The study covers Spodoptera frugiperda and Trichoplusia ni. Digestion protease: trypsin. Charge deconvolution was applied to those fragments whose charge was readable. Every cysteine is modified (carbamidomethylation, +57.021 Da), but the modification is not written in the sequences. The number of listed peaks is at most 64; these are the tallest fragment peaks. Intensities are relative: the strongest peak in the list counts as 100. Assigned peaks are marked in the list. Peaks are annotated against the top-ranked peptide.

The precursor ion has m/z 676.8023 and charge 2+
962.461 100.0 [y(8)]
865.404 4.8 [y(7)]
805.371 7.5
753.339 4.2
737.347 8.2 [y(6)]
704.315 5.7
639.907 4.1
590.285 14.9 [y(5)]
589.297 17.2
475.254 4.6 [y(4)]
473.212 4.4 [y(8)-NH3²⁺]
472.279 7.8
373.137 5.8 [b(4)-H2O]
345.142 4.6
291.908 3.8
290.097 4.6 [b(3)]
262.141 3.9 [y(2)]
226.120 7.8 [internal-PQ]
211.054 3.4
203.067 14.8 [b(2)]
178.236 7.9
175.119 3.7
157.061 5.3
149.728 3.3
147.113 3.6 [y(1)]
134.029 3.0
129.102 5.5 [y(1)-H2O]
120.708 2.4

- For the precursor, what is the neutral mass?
  1351.590 Da, i.e. (m/z − 1.00728) × 2.

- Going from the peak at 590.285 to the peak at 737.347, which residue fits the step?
  Subtraction gives 147.062, which matches the residue mass of phenylalanine (F) (147.068).

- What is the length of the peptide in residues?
  A total of 12 residues.

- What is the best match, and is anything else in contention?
  SDSTPQFDVNDK, probability 0.99

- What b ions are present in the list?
  b2 and b3.